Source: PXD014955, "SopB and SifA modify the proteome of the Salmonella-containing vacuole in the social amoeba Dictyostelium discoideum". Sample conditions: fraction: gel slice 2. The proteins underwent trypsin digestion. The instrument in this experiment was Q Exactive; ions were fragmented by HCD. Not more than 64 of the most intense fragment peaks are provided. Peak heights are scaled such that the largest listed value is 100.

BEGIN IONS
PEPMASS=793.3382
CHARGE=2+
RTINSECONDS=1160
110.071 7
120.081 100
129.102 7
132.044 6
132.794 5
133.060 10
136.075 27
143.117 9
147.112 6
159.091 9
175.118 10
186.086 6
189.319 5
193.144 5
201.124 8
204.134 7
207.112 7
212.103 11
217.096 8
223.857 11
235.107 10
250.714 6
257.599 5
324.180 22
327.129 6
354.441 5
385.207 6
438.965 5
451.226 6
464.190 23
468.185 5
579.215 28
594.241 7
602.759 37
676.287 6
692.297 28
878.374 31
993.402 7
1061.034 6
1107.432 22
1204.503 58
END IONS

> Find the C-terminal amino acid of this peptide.
R, that is, arginine.

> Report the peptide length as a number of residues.
12 residues in total.

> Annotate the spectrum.
y1 +R at 175.118, y3 +C[+57.0215]E at 464.190, y4 +D at 579.215, y5 +L at 692.297, y6 +W at 878.374, y7 +D at 993.402, y8 +N at 1107.432, y9 +P at 1204.503, y9^2 at 602.759, y10^2 +F at 676.287, b2 +FS at 235.107, y9-NH3^2 at 594.241, b2-H2O at 217.096, a2 at 207.112, internal PN at 212.103, internal PND at 327.129, immonium F at 120.081, immonium W at 159.091

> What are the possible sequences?
  FSFPNDWLDC[+57.0215]ER (99%)

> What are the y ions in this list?
y1, y3, y4, y5, y6, y7, y8, y9 and y10.

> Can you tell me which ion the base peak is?
It is immonium F at m/z 120.081: the immonium ion of phenylalanine.

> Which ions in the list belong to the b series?
b2.